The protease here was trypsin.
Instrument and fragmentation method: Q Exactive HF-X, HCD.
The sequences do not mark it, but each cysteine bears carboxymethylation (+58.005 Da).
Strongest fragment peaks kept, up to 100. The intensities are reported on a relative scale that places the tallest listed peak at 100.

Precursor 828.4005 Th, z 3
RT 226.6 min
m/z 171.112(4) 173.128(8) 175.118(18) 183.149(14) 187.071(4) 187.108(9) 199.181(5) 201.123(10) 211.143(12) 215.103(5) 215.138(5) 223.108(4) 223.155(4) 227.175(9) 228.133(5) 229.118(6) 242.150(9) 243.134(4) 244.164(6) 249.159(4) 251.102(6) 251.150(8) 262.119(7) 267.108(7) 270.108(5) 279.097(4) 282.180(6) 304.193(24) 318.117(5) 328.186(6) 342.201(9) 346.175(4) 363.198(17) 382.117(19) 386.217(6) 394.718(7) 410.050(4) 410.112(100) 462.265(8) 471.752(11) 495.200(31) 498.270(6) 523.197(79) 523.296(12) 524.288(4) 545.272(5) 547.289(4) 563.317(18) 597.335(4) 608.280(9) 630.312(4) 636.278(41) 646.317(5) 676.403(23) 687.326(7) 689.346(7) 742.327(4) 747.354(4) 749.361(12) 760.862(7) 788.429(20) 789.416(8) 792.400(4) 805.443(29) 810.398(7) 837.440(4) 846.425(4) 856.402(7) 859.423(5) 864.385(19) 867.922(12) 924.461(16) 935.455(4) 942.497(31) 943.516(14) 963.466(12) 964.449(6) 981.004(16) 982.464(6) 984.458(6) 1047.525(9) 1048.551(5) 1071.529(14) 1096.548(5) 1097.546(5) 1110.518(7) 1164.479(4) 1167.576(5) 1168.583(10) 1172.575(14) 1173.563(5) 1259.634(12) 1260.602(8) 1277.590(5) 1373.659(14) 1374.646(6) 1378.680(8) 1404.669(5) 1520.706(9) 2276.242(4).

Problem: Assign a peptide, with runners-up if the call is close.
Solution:
1. [Gln->pyro-Glu]-QCHLLLDVFNSTEHELTVSTR (0.99)

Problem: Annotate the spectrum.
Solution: 410.112 is b3+; 523.197 is b4+; 636.278 is b5+; 942.497 is y8+; 495.200 is a4+; 805.443 is y7+; 676.403 is y6+; 788.429 is y7-NH3+; 864.385 is b7+; 382.117 is a3+; 563.317 is y5+; 175.118 is y1+; 363.198 is y3+; 924.461 is y16++; 981.004 is y17++; 1373.659 is y12+; 1071.529 is y9+; 1172.575 is y10+; 867.922 is y15++; 1259.634 is y11+; 963.466 is b8+; 749.361 is b6+; 471.752 is y8++; 201.123 is int. TV; 227.175 is int. LL; 608.280 is a5+; 342.201 is int. LLD; 1520.706 is y13+; 187.108 is int. VS; 462.265 is y4+; 173.128 is int. TV-CO; 251.150 is int. HL; 1110.518 is b9+; 760.862 is y13++; 262.119 is int. FN; 810.398 is y14++; 394.718 is y7-NH3++; 687.326 is y12++; 267.108 is int. EH; 328.186 is int. LDV; 229.118 is int. LD; 215.103 is int. DV; 215.138 is int. LT; 1097.546 is y19-NH3++; 199.181 is int. LL-CO; 935.455 is a8+; 346.175 is y3-NH3+; 630.312 is y11++; 243.134 is int. EL; 223.155 is int. HL-CO

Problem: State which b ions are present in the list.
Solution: b3, b4, b5, b6, b7, b8 and b9.

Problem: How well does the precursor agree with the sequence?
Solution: The theoretical value, m/z 828.4006, yields a relative error of -0.1 ppm.

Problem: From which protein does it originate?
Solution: Trafficking protein particle complex subunit 9 (TRAPPC9, A0A5F4WHT7, Callithrix jacchus), residues 910 to 930.